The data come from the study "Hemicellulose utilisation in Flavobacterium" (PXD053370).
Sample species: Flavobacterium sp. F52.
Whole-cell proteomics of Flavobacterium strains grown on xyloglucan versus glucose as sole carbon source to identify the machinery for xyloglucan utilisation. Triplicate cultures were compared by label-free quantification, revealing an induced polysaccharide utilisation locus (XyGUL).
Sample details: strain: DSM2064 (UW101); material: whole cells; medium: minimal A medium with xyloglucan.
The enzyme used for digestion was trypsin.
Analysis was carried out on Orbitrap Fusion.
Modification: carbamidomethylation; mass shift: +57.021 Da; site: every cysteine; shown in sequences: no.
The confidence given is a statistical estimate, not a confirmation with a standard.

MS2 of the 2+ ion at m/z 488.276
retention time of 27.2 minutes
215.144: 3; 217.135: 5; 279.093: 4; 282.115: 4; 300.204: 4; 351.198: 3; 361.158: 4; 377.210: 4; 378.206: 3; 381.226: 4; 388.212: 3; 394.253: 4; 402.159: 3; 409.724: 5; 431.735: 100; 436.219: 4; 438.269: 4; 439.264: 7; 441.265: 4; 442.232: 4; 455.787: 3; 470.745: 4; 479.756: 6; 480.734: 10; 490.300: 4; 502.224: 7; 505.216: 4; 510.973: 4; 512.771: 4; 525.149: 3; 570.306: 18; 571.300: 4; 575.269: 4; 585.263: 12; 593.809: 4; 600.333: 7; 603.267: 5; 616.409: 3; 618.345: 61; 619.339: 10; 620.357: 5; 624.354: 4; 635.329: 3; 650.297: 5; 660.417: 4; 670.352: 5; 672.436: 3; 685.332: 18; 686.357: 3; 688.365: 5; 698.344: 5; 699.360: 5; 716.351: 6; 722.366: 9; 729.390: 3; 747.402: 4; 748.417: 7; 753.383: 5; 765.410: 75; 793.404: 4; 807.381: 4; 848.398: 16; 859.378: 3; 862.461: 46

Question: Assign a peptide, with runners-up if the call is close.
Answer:
* IPFEAGTLK (prob. 90%)

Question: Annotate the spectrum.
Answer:
y8 2+: 431.735
PFEAG internal: 502.224
y6-H2O: 600.333
y6: 618.345
a7: 688.365
b7-H2O: 698.344
b7: 716.351
y7-H2O: 747.402
y7: 765.410
y8: 862.461

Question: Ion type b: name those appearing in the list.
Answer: b7.

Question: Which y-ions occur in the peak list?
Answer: y6, y7 and y8.

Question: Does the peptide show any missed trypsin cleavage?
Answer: Missed sites: 0.